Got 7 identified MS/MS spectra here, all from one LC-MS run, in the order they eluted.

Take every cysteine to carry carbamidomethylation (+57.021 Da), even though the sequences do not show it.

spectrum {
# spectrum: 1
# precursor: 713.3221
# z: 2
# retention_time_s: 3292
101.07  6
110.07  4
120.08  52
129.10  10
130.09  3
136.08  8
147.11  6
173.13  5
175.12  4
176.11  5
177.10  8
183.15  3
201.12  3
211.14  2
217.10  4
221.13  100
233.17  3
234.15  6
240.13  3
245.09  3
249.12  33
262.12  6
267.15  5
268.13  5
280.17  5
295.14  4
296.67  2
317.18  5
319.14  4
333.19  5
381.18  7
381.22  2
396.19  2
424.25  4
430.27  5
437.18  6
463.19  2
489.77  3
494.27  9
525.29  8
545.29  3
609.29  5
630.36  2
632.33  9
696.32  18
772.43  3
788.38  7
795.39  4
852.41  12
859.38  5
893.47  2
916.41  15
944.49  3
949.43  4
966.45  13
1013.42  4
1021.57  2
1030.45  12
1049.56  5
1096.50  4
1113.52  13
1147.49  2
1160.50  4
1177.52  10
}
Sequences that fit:
* TFFNGYSDLM(+15.99)SK | secure, 99%
Explained intensity: 75%
Species: Homo sapiens
Peaks accounted for:
- 147.11: y1
- 234.15: y2
- 381.18: y3
- 494.27: y4
- 609.29: y5
- 696.32: y6
- 859.38: y7
- 916.41: y8
- 1030.45: y9
- 1177.52: y10
- 249.12: b2
- 396.19: b3
- 129.10: y1-H2O
- 130.09: y1-NH3
- 317.18: y3-CH4SO
- 430.27: y4-CH4SO
- 545.29: y5-CH4SO
- 632.33: y6-CH4SO
- 795.39: y7-CH4SO
- 852.41: y8-CH4SO
- 966.45: y9-CH4SO
- 1013.42: y9-NH3
- 1113.52: y10-CH4SO
- 1160.50: y10-NH3
- 221.13: a2
- 262.12: internal-FN
- 267.15: internal-FF-CO
- 295.14: internal-FF
- 319.14: internal-FNG
- 463.19: internal-SDLM(+15.99)
- 120.08: F immonium
- 136.08: Y immonium

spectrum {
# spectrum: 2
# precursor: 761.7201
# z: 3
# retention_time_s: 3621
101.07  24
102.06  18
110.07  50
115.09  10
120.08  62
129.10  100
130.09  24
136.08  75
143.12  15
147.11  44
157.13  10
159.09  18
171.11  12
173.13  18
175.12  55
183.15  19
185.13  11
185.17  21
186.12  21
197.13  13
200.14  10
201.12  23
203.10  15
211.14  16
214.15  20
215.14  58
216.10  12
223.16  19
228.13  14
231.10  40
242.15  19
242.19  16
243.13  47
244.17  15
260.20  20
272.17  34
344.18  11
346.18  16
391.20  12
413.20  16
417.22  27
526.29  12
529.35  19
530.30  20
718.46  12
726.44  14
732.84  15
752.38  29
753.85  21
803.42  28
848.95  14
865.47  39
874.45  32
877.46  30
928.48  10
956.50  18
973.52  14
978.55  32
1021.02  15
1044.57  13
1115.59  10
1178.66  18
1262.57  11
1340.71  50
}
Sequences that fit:
* LEEGTGGGGGKPQAAVASWLAGGGR | secure, 99%
Explained intensity: 35%
Species: Homo sapiens
Peaks accounted for:
- 175.12: y1
- 346.18: y4
- 417.22: y5
- 530.30: y6
- 803.42: y8
- 874.45: y9
- 973.52: y10
- 1044.57: y11
- 1115.59: y12
- 1340.71: y14
- 848.95: y19(2+)
- 877.46: y20(2+)
- 956.50: y22(2+)
- 1021.02: y23(2+)
- 243.13: b2
- 215.14: a2
- 344.18: a3
- 216.10: internal-GTG
- 242.15: internal-AAV
- 101.07: Q immonium
- 102.06: E immonium
- 159.09: W immonium

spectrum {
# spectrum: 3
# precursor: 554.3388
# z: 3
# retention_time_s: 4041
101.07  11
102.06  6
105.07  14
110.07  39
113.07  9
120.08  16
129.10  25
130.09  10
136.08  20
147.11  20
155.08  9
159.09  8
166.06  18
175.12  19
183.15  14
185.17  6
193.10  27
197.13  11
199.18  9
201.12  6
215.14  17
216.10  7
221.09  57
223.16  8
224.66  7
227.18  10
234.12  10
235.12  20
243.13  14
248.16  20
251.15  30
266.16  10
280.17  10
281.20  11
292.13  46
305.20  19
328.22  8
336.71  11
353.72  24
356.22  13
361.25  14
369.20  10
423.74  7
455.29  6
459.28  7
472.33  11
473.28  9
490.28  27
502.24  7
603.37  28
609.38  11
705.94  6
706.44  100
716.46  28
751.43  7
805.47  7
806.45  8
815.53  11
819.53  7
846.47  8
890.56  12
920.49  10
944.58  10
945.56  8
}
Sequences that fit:
* LHKPIQEVIIELTK | secure, 99%
Explained intensity: 33%
Species: Homo sapiens
Peaks accounted for:
- 147.11: y1
- 248.16: y2
- 361.25: y3
- 490.28: y4
- 603.37: y5
- 716.46: y6
- 815.53: y7
- 944.58: y8
- 705.94: y12(2+)
- 251.15: b2
- 423.74: b7(2+)
- 945.56: b8
- 473.28: b8(2+)
- 129.10: y1-H2O
- 130.09: y1-NH3
- 223.16: a2
- 356.22: internal-IIE
- 455.29: internal-EVII
- 101.07: Q immonium
- 102.06: E immonium
- 110.07: H immonium

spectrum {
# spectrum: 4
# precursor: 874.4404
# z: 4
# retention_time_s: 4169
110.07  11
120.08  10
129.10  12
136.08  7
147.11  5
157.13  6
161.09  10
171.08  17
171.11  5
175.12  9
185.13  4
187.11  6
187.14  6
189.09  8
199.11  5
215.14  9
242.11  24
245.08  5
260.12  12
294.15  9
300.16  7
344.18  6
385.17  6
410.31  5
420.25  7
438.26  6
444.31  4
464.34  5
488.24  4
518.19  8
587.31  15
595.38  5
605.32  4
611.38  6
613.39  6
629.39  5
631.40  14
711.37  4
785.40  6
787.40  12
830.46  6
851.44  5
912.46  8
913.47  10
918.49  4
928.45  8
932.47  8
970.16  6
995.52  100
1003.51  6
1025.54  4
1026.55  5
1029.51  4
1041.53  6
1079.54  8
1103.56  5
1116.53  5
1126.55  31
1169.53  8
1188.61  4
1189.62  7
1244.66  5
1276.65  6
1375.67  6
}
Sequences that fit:
* TSALDVDEIASSTDRPHLVIGTHFFSPAHVM(+15.99)K | probable, 90%
Explained intensity: 31%
Species: Homo sapiens
Peaks accounted for:
- 147.11: y1
- 294.15: y2
- 785.40: y7
- 932.47: y8
- 1079.54: y9
- 970.16: y26(3+)
- 1041.53: y28(3+)
- 189.09: b2
- 260.12: b3
- 488.24: b5
- 587.31: b6
- 129.10: y1-H2O
- 1188.61: y21-NH3(2+)
- 171.08: b2-H2O
- 242.11: b3-H2O
- 161.09: a2
- 300.16: internal-ALD
- 110.07: H immonium
- 120.08: F immonium

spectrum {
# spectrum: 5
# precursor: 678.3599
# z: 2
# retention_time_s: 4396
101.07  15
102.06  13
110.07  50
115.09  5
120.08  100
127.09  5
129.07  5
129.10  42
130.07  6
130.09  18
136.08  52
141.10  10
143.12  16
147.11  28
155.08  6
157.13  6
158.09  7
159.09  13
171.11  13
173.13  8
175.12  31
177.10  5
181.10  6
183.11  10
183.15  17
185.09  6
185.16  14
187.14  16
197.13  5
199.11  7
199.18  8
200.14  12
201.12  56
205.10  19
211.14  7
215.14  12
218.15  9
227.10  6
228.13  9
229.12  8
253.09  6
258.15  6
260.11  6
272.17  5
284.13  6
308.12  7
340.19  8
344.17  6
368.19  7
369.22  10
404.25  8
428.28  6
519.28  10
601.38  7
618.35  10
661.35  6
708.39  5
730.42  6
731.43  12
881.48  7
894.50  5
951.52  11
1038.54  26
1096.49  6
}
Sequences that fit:
* FGISGYLVDSVAK | probable, 90%
Explained intensity: 53%
Peaks accounted for:
- 147.11: y1
- 218.15: y2
- 404.25: y4
- 519.28: y5
- 618.35: y6
- 731.43: y7
- 894.50: y8
- 951.52: y9
- 1038.54: y10
- 205.10: b2
- 129.10: y1-H2O
- 130.09: y1-NH3
- 200.14: y2-H2O
- 201.12: y2-NH3
- 177.10: a2
- 143.12: internal-GI-CO
- 171.11: internal-GI
- 258.15: internal-GIS
- 308.12: internal-SGY
- 120.08: F immonium
- 136.08: Y immonium

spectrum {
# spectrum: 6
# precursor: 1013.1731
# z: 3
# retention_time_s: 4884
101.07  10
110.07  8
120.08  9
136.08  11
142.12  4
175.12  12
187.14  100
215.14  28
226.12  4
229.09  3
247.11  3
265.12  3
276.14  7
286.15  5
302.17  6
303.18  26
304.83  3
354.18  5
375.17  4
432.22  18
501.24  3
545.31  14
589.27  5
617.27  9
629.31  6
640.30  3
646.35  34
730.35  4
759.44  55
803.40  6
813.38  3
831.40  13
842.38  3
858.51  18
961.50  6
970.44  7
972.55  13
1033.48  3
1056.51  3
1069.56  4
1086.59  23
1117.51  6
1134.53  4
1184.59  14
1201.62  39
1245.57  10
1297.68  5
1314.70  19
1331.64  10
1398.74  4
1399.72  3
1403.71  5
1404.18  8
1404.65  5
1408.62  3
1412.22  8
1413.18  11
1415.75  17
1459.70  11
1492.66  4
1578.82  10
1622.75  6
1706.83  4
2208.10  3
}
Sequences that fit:
* TISSASFHPQQFQYTLDNNVLTLEQR | secure, 99%
Explained intensity: 81%
Species: Homo sapiens
Peaks accounted for:
- 175.12: y1
- 303.18: y2
- 432.22: y3
- 545.31: y4
- 646.35: y5
- 759.44: y6
- 858.51: y7
- 972.55: y8
- 1086.59: y9
- 1201.62: y10
- 1314.70: y11
- 1415.75: y12
- 1578.82: y13
- 215.14: b2
- 302.17: b3
- 831.40: b8
- 1056.51: b10
- 1331.64: b12
- 1459.70: b13
- 730.35: b13(2+)
- 1622.75: b14
- 1033.48: b18(2+)
- 286.15: y2-NH3
- 1069.56: y9-NH3
- 1297.68: y11-NH3
- 1398.74: y12-NH3
- 813.38: b8-H2O
- 187.14: a2
- 803.40: a8
- 226.12: internal-PQ
- 229.09: internal-NN
- 247.11: internal-YT-H2O
- 265.12: internal-YT
- 276.14: internal-QF
- 354.18: internal-PQQ
- 501.24: internal-PQQF
- 101.07: Q immonium
- 110.07: H immonium
- 120.08: F immonium
- 136.08: Y immonium

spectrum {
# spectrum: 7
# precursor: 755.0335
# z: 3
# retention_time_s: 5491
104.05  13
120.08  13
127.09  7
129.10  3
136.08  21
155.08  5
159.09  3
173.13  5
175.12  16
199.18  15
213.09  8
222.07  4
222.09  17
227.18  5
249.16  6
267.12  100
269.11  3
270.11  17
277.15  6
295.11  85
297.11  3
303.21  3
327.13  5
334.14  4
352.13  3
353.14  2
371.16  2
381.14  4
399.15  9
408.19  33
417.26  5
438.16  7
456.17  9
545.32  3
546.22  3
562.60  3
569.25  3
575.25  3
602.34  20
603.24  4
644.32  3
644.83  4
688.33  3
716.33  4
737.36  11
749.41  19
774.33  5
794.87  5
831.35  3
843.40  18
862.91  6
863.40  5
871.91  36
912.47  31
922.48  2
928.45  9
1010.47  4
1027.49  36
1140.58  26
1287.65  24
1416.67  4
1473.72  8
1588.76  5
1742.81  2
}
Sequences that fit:
* MYLIGPDGEFLDYFGQNKR | secure, 99%
Explained intensity: 86%
Species: Homo sapiens
Peaks accounted for:
- 175.12: y1
- 303.21: y2
- 417.26: y3
- 545.32: y4
- 602.34: y5
- 749.41: y6
- 912.47: y7
- 1027.49: y8
- 1140.58: y9
- 1287.65: y10
- 644.32: y10(2+)
- 1473.72: y12
- 737.36: y12(2+)
- 794.87: y13(2+)
- 843.40: y14(2+)
- 1742.81: y15
- 871.91: y15(2+)
- 928.45: y16(2+)
- 295.11: b2
- 408.19: b3
- 1010.47: y8-NH3
- 862.91: y15-H2O(2+)
- 863.40: y15-NH3(2+)
- 267.12: a2
- 127.09: internal-GP-CO
- 155.08: internal-GP
- 199.18: internal-LI-CO
- 213.09: internal-PD
- 227.18: internal-LI
- 249.16: internal-YL-CO
- 270.11: internal-GPD
- 277.15: internal-YL
- 327.13: internal-GPDG
- 334.14: internal-GEF
- 399.15: internal-PDGE
- 546.22: internal-PDGEF
- 104.05: M immonium
- 120.08: F immonium
- 136.08: Y immonium

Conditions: Sampled organism(s): Homo sapiens. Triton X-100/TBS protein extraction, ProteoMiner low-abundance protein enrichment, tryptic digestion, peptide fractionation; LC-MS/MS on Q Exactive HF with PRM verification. Fragment ions were generated by HCD.